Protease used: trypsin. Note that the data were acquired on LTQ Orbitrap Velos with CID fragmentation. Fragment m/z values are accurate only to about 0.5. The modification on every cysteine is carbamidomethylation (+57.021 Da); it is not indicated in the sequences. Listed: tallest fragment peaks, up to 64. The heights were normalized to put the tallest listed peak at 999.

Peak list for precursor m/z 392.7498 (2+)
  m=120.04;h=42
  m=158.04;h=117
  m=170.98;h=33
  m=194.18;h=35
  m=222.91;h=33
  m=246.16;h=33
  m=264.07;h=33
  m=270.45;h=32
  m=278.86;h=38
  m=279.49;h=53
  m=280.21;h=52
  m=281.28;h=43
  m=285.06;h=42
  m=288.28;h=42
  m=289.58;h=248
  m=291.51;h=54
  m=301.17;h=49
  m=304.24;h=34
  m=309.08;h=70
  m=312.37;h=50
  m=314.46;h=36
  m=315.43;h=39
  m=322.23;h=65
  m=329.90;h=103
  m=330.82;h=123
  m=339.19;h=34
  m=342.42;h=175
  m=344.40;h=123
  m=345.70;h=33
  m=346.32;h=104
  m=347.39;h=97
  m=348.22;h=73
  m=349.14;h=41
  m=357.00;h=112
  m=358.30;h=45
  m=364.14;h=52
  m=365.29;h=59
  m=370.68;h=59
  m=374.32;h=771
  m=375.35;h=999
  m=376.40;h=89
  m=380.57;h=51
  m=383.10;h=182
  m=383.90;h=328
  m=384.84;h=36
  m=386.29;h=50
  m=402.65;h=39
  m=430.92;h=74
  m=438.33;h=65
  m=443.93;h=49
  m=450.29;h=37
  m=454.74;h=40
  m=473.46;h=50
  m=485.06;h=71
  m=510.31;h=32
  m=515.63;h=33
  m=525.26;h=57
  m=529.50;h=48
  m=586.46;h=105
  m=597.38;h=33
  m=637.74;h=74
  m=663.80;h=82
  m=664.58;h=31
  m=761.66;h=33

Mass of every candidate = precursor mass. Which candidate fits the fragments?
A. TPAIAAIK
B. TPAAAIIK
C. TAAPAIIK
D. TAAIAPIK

A, that is, TPAIAAIK. Compare the matched b and y ions: 9 for A, 7 for B, 4 for C and 3 for D.

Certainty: 0.95
Ion assignments:
a2: 170.98
y7++: 342.42
b4: 383.10
p-H2O++: 383.90
b6: 525.26
y6: 586.46